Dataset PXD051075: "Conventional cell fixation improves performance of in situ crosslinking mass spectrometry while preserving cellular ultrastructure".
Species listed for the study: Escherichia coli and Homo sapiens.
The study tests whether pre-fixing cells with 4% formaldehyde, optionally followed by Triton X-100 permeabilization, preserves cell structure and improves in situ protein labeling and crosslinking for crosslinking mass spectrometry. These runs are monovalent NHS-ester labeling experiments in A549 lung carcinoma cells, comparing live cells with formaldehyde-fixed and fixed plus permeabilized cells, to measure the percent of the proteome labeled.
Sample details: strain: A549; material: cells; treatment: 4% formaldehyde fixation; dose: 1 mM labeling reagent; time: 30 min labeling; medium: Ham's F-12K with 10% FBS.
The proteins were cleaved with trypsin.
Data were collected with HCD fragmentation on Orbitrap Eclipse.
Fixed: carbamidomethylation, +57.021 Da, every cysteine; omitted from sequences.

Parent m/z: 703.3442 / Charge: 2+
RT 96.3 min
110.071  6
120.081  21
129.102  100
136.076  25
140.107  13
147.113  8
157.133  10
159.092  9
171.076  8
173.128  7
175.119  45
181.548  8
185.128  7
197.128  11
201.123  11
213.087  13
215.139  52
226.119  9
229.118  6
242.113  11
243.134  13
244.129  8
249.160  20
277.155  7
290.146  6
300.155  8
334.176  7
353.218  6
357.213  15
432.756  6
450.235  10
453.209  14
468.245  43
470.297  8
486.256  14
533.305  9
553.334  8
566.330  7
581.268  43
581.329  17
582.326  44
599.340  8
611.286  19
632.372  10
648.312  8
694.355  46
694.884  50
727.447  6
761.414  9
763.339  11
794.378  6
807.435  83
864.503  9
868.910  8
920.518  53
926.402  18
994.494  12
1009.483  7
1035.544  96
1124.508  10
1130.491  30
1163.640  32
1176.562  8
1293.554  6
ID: LAPDYDALDVAN[Deamidated]K
ID confidence: tentative, 50%
Not ruled out: something else [tentative, 50%]
Precursor neutral mass: 1404.674 Da
Ion assignments:
129.102  y1-H2O
136.076  immonium Y
147.113  y1
157.133  a2
185.128  b2
244.129  y2-H2O
611.286  y11²⁺
1009.483  y9
1124.508  y10